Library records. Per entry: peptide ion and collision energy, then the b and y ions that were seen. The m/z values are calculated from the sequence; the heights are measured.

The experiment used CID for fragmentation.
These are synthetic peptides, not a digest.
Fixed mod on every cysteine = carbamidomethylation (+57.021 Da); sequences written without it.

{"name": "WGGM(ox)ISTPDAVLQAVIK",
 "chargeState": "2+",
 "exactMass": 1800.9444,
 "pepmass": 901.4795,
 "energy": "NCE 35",
 "mz_values": [1053.630,1241.710,1154.678,561.249,671.445,749.329,1354.794,448.165,841.551,430.302,558.361,648.281,770.513,1131.514,1244.598,359.265,751.418,1542.762,527.319,779.929,808.440,846.381,956.578,961.408,1032.446,1372.657,1443.694,1655.846,301.130,621.359,677.901],
 "intensity_values": [1000,480,270,160,130,130,120,80,80,50,50,50,50,50,40,30,30,30,20,20,20,20,20,20,20,20,20,20,10,10,10],
 "ann": ["y10+","y12+","y11+","b5+","y6+","b7+","y13+","b4+","y8+","y4+","y5+","b6+","y7+","b11+","b12+","y3+","y14++","b15+","y10++","y15++","y16++","b8+","y9+","b9+","b10+","b13+","b14+","b16+","b3+","y12++","y13++"]}

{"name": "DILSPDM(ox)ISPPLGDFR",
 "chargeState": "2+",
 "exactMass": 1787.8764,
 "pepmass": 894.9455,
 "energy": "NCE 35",
 "mz_values": [724.348,801.425,680.832,988.466,1360.657,780.890,888.457,1447.689,322.187,704.373,494.236,1295.655,429.234,1001.541,788.349,837.432,1467.704,342.202,1148.577,901.434,1085.518,1263.604,1614.772,437.214,1352.677],
 "intensity_values": [1000,970,630,380,340,310,180,130,120,110,80,80,70,70,50,40,40,30,30,20,20,20,20,10,10],
 "ann": ["y13++","y7+","y12++","b9+","y12+","y14++","y8+","y13+","y2+","y6+","y4+","b12+","b4+","y9+","b7+","y15++","b14+","b3+","y10+","b8+","b10+","y11+","b15+","y3+","b13+"]}

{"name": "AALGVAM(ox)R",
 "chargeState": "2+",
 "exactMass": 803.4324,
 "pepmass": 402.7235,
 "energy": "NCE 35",
 "mz_values": [331.686,393.191,549.281,175.119,367.205,412.255,256.166,662.365,492.260,322.154,313.187,143.081,483.293,630.328,246.634],
 "intensity_values": [1000,920,580,270,220,170,150,150,140,120,100,60,50,40,10],
 "ann": ["y6++","y3+","y5+","y1+","y7++","b5+","b3+","y6+","y4+","y2+","b4+","b2+","b6+","b7+","y4++"]}

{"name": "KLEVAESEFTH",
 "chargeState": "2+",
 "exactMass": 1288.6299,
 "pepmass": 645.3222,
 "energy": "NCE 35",
 "mz_values": [820.347,1134.568,1048.458,1161.542,919.416,620.267,749.310,1033.520,670.377,470.297,886.452,541.334,404.193,257.124,371.229,517.264,242.186,533.235,757.409,581.275,524.733,567.787,443.729,410.677,460.211],
 "intensity_values": [1000,960,890,690,680,540,430,330,310,280,270,220,210,150,150,130,120,120,90,50,40,30,20,10,10],
 "ann": ["y7+","b10+","y9+","y10+","y8+","y5+","y6+","b9+","b6+","b4+","b8+","b5+","y3+","y2+","b3+","b9++","b2+","y4+","b7+","y10++","y9++","b10++","b8++","y7++","y8++"]}

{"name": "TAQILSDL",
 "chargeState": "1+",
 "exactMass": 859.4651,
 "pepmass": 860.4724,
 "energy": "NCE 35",
 "mz_values": [729.378,527.319,614.351,688.388,414.235,560.329,301.151,759.425,447.245,334.161],
 "intensity_values": [1000,650,410,320,270,180,110,100,50,30],
 "ann": ["b7+","b5+","b6+","y6+","b4+","y5+","b3+","y7+","y4+","y3+"]}

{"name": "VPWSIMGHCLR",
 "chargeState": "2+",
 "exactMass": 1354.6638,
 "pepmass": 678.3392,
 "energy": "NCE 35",
 "mz_values": [628.805,642.314,773.355,580.279,973.471,585.293,886.439,1159.550,583.324,908.445,448.234,714.364,470.240,591.283,1181.559,383.208,443.723,487.239,387.181,771.386,288.203,454.726,1068.475,321.661],
 "intensity_values": [1000,441,353,323,250,147,147,132,118,118,103,103,88,88,74,59,59,59,44,44,29,29,29,15],
 "ann": ["y10++","y5+","y6+","y9++","y8+","y4+","y7+","y9+","b5+","b8+","y3+","b6+","b4+","b10++","b10+","b3+","y7++","y8++","y6++","b7+","y2+","b8++","b9+","y5++"]}

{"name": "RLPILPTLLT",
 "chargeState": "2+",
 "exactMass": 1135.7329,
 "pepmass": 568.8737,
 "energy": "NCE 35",
 "mz_values": [509.345,452.803,904.598,593.413,544.334,233.150,480.329,657.418,791.514,1017.682],
 "intensity_values": [1000,280,150,130,110,30,20,20,20,20],
 "ann": ["b9++","b8++","b8+","b5+","y5+","y2+","b4+","y6+","b7+","b9+"]}